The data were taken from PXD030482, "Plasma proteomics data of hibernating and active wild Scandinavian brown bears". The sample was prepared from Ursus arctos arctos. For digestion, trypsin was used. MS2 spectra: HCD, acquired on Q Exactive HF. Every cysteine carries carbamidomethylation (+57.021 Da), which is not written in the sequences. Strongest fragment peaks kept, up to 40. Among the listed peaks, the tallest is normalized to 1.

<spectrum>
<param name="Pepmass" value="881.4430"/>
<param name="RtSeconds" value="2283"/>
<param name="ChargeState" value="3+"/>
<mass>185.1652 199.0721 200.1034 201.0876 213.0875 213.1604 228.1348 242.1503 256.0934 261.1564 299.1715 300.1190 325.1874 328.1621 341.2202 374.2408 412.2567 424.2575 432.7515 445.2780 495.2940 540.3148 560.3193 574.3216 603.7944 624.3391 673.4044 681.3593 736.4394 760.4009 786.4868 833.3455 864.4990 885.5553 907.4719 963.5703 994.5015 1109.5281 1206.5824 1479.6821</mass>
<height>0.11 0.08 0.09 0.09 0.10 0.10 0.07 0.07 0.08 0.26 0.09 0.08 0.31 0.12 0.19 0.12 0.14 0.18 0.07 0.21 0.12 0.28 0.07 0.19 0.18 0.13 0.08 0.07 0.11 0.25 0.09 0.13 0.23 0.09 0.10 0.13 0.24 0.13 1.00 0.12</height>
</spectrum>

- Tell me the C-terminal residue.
  Lysine, K.

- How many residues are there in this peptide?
  The peptide is 25 residues long.

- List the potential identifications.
  VLQAQPVQVAEGSEPDSFWEALGGK (0.99)

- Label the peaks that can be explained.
  y11+ 1206.5824 | internal QPV 325.1874 | b5+ 540.3148 | y3+ 261.1564 | y7+ 760.4009 | y9+ 994.5015 | b8+ 864.4990 | y5+ 445.2780 | b3+ 341.2202 | y6+ 574.3216 | y11++ 603.7944 | internal PVQV 424.2575 | b4+ 412.2567 | y10+ 1109.5281 | internal PVQVAE 624.3391 | b9+ 963.5703 | internal QAQ 328.1621 | y4+ 374.2408 | internal PVQVA 495.2940 | y14+ 1479.6821 | b7+ 736.4394 | a2+ 185.1652 | y8+ 907.4719 | b2+ 213.1604 | internal PD 213.0875 | internal AE 201.0876 | internal QVA 299.1715 | internal QA 200.1034 | internal PDS 300.1190 | internal LQ 242.1503 | internal VQ 228.1348